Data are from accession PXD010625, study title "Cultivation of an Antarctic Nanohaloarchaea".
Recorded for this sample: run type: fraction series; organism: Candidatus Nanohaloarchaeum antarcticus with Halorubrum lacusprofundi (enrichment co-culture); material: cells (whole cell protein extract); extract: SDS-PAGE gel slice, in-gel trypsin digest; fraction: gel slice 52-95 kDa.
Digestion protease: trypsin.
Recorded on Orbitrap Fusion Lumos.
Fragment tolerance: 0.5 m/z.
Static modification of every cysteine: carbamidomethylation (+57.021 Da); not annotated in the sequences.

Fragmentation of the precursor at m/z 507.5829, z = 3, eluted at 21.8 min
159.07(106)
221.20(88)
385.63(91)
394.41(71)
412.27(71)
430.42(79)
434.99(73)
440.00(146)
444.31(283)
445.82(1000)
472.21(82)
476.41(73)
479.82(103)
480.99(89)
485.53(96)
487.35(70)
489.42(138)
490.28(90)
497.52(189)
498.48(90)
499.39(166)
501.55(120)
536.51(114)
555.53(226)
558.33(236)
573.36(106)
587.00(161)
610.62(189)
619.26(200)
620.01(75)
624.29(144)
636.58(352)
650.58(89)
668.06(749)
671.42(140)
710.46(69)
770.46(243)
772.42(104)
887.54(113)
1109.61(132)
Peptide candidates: {"DAPQSYTGKEPATR": "confident"}
Molecular formula: C64H101N19O24 | Monoisotopic mass: 1519.7267 Da | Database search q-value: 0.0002 | Observed mass: 1519.727 Da
Assignments:
| m/z | ion |
|---|---|
| 444.31 | y4 |
| 573.36 | y5 |
| 430.42 | y8(2+) |
| 1109.61 | y10 |
| 555.53 | y10(2+) |
| 619.26 | y11(2+) |
| 668.06 | y12(2+) |
| 445.82 | y12(3+) |
| 412.27 | b4 |
| 499.39 | b5 |
| 394.41 | b4-H2O |
| 159.07 | a2 |